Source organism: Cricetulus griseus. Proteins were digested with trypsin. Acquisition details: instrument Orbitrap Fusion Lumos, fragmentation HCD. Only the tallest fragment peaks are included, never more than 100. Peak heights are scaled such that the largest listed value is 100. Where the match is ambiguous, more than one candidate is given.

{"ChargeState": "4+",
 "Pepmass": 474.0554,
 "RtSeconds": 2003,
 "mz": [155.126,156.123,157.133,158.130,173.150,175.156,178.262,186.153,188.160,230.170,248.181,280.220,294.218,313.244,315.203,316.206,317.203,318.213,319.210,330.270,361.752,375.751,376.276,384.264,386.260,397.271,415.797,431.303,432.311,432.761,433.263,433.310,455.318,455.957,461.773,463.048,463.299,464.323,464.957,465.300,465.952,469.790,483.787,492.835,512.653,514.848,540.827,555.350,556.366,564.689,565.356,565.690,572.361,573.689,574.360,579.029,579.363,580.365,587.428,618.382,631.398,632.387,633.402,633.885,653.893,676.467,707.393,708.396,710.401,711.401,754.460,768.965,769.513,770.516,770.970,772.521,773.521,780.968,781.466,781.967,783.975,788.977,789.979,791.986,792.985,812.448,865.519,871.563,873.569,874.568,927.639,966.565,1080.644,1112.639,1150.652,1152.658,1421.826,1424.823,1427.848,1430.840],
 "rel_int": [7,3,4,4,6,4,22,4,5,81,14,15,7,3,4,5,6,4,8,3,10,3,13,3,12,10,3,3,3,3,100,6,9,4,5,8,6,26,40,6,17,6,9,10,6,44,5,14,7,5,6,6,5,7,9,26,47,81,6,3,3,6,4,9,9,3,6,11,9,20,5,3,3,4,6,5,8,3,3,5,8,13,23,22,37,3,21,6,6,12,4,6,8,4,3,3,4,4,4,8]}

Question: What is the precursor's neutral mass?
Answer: Neutral mass = 4 × (m/z − 1.00728) = 1892.192 Da.

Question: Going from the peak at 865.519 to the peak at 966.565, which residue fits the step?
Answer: The spacing of 101.046 matches threonine (T), whose residue mass is 101.048.

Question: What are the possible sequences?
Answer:
1. (+229.16)-K(+229.16)YDTPK(+229.16)PK(+229.16) - firm, 99%

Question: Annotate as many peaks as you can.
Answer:
- 376.276: y1
- 415.797: y3²⁺
- 927.639: y4
- 464.323: y4²⁺
- 514.848: y5²⁺
- 572.361: y6²⁺
- 653.893: y7²⁺
- 587.428: b1
- 294.218: b1²⁺
- 375.751: b2²⁺
- 865.519: b3
- 433.263: b3²⁺
- 966.565: b4
- 483.787: b4²⁺
- 455.318: y2-H2O
- 556.366: int TPK(+229.16)
- 230.170: tag ion

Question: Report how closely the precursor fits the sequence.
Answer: With a calculated m/z of 474.0549, the error comes to +1.0 ppm.

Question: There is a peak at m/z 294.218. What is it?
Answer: m/z 294.218 = b1²⁺; the first residue (K), charge 2+.